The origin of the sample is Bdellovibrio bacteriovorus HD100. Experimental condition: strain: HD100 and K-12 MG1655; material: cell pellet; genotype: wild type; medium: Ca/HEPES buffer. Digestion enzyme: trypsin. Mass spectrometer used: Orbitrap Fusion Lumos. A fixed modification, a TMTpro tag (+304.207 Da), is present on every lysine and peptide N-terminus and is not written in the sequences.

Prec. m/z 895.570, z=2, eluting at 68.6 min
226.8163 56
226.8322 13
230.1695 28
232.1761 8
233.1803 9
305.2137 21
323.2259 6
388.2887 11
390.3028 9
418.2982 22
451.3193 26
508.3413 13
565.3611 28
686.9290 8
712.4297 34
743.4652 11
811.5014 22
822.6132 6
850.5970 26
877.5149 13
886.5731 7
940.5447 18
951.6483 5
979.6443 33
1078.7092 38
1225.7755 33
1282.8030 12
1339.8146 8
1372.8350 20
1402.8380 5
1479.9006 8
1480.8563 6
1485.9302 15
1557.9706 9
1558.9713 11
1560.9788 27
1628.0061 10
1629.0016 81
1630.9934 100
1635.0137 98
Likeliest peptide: LKEVFGGK (prob. 99%)
Modified residues: only the fixed ones | Elemental formula: C65[13C]21H143N13[15N]6O20 | Bonds covered: 7 of 7 | Taxon: Bdellovibrio bacteriovorus | Precursor neutral mass: 1789.125 Da | Residues the ladder does not order: none
Fragment matches: y1 +K 451.3193; y2 +G 508.3413; y3 +G 565.3611; y4 +F 712.4297; y5 +V 811.5014; y6 +E 940.5447; y7 +K 1372.8350; y7^2+ 686.9290; b1 +L 418.2982; b2 +K 850.5970; b3 +E 979.6443; b4 +V 1078.7092; b5 +F 1225.7755; b6 +G 1282.8030; b7 +G 1339.8146; a1 390.3028; a2 822.6132; a3 951.6483; precursor-H2O^2+ 886.5731; whole tag 305.2137